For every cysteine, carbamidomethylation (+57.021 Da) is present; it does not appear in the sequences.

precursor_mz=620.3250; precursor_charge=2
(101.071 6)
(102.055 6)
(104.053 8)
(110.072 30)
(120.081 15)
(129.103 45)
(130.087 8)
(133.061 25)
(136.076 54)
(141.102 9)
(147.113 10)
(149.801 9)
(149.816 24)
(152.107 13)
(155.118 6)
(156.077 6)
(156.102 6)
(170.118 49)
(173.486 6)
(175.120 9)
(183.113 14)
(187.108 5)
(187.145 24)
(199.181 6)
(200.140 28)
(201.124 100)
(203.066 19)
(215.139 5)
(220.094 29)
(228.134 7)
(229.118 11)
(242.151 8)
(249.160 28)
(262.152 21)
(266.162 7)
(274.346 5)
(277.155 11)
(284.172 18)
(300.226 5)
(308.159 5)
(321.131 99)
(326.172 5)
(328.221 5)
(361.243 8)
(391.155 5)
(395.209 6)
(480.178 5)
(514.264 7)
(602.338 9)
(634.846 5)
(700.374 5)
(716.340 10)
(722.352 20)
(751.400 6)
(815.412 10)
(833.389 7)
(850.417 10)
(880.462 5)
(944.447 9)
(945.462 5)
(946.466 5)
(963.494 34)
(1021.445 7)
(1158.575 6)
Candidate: YLLQK(hib)MDSR
Confidence: 70%
Assignments: 175.12: y1, 262.15: y2, 722.35: y5, 850.42: y6, 963.49: y7, 277.16: b2, 833.39: y6-17, 946.47: y7-17, 249.16: a2, 101.07: immonium Q, 104.05: immonium M, 136.08: immonium Y

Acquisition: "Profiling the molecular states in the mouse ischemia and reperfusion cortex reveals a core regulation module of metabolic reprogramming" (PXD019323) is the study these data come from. Organism of origin: Mus musculus. Peptides were generated by digestion with trypsin. Fragment spectra were generated by HCD and measured on Q Exactive Plus.